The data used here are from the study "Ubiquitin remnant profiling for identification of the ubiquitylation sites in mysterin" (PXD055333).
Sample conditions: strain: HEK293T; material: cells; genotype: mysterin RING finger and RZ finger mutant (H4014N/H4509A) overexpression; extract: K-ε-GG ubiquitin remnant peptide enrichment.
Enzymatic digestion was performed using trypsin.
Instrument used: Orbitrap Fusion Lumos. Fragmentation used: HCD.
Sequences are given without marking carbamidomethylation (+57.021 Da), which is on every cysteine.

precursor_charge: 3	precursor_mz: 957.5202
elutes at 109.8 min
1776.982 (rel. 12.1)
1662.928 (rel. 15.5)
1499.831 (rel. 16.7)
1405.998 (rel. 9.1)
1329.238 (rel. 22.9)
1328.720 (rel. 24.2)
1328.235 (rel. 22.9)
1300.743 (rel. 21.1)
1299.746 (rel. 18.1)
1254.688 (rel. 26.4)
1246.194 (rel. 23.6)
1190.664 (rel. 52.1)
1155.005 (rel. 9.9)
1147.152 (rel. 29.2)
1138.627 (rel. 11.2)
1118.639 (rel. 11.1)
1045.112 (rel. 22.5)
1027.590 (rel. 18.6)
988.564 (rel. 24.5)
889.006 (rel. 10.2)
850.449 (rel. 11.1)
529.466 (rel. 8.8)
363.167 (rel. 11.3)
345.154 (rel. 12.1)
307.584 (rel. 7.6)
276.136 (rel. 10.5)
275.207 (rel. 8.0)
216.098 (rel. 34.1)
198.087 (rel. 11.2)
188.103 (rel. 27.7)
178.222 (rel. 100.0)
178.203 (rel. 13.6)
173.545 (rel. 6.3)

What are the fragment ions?
a2 188.103; b2-H2O 198.087; b2 216.098; y2 275.207; int. FQ 276.136; b3-H2O 345.154; b3 363.167; y17++ 988.564; y8 1027.590; y18++ 1045.112; y19++ 1118.639; y20-NH3++ 1138.627; y20++ 1147.152; y21++ 1190.664; y22-NH3++ 1246.194; y22++ 1254.688; y11 1299.746; y11 isotope 1300.743; y23++ 1328.235; y14 1662.928

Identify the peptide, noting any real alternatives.
NTFQSGFLSILYSIGSKPLQIWDKK [99%]

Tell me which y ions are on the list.
y2, y8, y11, y14, y17, y18, y19, y20, y21, y22 and y23.

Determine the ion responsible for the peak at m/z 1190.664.
The peak at m/z 1190.664 is the ion y21++, which here means the last 21 residues (SGFLSILYSIGSKPLQIWDKK), charge 2+.

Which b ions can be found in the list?
b2 and b3.